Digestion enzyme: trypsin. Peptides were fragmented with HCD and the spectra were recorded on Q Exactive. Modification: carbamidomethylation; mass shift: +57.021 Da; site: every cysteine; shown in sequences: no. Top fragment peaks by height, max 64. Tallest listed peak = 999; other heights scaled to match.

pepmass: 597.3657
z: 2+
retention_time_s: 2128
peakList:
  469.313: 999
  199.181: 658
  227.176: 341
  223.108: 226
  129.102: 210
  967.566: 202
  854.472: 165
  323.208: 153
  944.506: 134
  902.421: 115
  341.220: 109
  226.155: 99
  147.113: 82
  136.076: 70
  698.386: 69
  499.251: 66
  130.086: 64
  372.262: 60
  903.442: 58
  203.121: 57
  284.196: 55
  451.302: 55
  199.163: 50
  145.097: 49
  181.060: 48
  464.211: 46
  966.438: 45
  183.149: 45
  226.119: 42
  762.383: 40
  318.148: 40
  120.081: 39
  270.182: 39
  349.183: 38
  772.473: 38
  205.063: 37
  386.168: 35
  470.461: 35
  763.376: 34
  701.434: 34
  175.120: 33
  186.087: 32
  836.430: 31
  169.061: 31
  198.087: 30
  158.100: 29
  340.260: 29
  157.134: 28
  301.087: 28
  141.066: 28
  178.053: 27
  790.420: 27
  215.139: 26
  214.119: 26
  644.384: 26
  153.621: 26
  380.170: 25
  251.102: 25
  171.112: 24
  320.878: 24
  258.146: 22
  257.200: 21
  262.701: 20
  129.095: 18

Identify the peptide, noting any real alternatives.
* ILLGVNDPPKK | confident

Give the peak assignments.
129.102: y1-H2O, 130.086: y1-NH3, 147.113: y1, 171.112: internal-LG, 199.181: a2, 214.119: internal-VN, 226.155: internal-PK, 227.176: b2, 257.200: y2-H2O, 270.182: internal-LGV, 284.196: internal-LLG, 323.208: internal-PPK, 340.260: b3, 372.262: y3, 386.168: internal-GVND, 451.302: y4-H2O, 469.313: y4, 698.386: y6, 854.472: y8, 967.566: y9